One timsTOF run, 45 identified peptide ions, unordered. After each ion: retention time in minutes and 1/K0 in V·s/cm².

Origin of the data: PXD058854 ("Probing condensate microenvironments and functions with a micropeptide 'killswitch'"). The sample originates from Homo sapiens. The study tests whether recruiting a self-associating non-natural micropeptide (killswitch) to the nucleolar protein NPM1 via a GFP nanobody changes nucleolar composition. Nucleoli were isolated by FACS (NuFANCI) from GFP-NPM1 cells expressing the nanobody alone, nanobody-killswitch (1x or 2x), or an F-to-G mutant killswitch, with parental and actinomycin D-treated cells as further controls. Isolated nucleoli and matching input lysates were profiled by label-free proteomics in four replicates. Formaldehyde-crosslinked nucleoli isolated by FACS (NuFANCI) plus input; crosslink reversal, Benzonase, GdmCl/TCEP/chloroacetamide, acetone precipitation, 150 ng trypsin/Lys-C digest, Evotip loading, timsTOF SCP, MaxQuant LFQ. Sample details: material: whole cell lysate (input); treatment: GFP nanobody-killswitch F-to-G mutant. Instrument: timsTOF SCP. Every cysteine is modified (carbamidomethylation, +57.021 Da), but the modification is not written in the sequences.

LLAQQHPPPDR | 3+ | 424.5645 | 14.1 min | 0.774
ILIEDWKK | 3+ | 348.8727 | 29.0 min | 0.690
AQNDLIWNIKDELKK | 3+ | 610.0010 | 39.0 min | 0.858
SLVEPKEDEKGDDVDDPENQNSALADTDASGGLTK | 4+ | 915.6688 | 28.6 min | 0.930
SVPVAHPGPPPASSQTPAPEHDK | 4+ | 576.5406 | 18.4 min | 0.925
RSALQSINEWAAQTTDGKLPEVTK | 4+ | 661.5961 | 43.2 min | 0.907
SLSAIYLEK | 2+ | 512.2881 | 32.1 min | 0.847
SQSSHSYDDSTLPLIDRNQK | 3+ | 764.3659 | 27.4 min | 1.034
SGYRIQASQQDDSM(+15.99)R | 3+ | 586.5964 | 17.3 min | 0.812
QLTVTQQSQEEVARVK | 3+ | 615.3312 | 23.8 min | 0.896
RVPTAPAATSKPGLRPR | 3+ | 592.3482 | 15.5 min | 0.932
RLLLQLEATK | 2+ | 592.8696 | 33.2 min | 0.948
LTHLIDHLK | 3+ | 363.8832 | 22.0 min | 0.711
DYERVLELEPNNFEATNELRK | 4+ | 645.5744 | 40.3 min | 0.921
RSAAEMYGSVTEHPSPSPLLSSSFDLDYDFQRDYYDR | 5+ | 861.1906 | 48.3 min | 1.061
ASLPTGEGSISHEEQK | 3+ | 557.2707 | 18.6 min | 0.848
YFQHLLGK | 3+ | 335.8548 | 27.0 min | 0.713
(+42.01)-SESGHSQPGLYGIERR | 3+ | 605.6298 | 23.6 min | 0.899
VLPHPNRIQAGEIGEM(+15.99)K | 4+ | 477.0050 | 22.9 min | 0.838
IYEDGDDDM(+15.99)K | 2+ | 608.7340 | 15.1 min | 0.906
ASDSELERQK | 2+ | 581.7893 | 11.0 min | 0.914
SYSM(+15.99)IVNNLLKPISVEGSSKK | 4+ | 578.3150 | 44.8 min | 0.856
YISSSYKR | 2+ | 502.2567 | 11.7 min | 0.849
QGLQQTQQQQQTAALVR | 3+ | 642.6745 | 23.7 min | 0.906
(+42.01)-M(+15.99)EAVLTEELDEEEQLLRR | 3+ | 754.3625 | 53.4 min | 0.987
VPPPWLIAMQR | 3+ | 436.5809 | 48.1 min | 0.706
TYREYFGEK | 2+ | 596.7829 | 18.9 min | 0.928
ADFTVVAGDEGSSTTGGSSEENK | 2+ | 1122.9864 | 25.8 min | 1.225
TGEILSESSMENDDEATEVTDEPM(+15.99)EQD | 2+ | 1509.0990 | 35.2 min | 1.402
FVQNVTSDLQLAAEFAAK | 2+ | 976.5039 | 53.2 min | 1.194
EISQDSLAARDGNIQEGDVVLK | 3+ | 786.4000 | 32.9 min | 0.948
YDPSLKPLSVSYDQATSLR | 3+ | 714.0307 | 38.6 min | 0.924
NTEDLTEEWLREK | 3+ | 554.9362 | 36.2 min | 0.833
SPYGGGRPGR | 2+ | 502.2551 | 11.0 min | 0.844
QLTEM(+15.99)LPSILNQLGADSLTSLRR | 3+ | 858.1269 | 58.0 min | 1.089
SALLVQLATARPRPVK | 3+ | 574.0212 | 35.9 min | 0.865
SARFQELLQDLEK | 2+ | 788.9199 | 44.6 min | 1.038
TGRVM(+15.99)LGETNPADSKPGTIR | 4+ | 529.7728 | 23.0 min | 0.838
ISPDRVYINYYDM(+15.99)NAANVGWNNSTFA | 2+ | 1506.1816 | 46.7 min | 1.424
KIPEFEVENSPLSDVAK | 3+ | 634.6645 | 40.4 min | 0.808
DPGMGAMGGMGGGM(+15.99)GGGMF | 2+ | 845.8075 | 44.7 min | 1.056
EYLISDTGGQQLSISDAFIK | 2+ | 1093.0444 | 50.0 min | 1.240
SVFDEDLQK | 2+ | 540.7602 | 26.7 min | 0.861
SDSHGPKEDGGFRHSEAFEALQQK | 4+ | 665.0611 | 23.3 min | 0.909
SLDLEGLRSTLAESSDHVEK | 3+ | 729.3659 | 40.3 min | 1.014